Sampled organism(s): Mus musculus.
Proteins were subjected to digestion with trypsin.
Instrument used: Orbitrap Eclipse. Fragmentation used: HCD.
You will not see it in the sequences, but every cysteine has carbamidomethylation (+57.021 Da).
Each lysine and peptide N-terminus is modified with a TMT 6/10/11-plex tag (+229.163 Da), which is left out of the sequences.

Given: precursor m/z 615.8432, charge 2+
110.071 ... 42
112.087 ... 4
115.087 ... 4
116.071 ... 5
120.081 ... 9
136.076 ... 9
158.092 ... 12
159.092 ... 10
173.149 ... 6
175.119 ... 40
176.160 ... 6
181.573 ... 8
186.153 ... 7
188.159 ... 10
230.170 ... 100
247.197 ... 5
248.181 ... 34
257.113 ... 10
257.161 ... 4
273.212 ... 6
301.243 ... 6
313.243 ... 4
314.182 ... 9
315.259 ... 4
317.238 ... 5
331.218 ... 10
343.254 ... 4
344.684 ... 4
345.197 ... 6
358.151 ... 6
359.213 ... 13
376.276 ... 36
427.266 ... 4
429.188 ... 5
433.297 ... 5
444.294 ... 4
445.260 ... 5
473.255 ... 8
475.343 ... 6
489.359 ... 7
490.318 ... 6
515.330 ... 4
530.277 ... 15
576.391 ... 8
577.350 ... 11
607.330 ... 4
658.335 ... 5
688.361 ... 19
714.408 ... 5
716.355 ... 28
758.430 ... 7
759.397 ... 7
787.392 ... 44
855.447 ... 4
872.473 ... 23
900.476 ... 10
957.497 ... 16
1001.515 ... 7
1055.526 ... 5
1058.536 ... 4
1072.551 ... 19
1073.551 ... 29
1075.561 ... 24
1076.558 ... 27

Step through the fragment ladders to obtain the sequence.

The neutral mass is 1229.672 Da for the 2+ precursor at m/z 615.8432.

The y ions, taken from the C-terminus, build up from water plus a proton (19.018):
y1 175.119: +156.101 = R
y(n) 444.294: +269.175 = a gap that may be L/I + R (this step gives no order)
y(n) 515.330: +71.036 = A
y(n) 758.430: +243.100 = a gap that may be D + Q, or E + N, or G + W (this step gives no order)
y(n) 872.473: +114.043 = N
Delta mass, final y ion to intact peptide (MH+): 358.21 = E with the terminal +229.16

b fragments, read from the N-terminus, starting with one proton (1.007):
b1 359.213: +358.206 = E with the terminal +229.16
b2 473.255: +114.042 = N
b3 530.277: +57.022 = G
b4 716.355: +186.078 = W
b5 787.392: +71.037 = A
b6 900.476: +113.084 = L/I
b7 957.497: +57.021 = G
What remains between the final b ion and the whole peptide (MH+, less water)? 255.17 = a gap that may be R + V (this step gives no order)

Between the cleavages of b 957.497 and y 175.119, by the precursor mass: 99.07 = V

Assigned peptide ENGWAIGVR, theoretical mass 1229.672 Da. The steps do not tell L from I, so the letters chosen there are not shown by the ladders.

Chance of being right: 99%
Labelled peaks: {"112.087": "Imm-R-NH3", "158.092": "y1-NH3", "159.092": "Imm-W", "175.119": "y1", "230.170": "tag ion", "257.161": "y2-NH3", "314.182": "y3-NH3", "331.218": "a1", "358.151": "NGW internal", "359.213": "b1", "427.266": "y4-NH3", "429.188": "NGWA internal", "444.294": "y4", "445.260": "a2", "473.255": "b2", "515.330": "y5", "530.277": "b3", "607.330": "precursor-NH3++", "688.361": "a4", "716.355": "b4", "758.430": "y7", "759.397": "a5", "787.392": "b5", "855.447": "y8-NH3", "872.473": "y8", "900.476": "b6", "957.497": "b7"}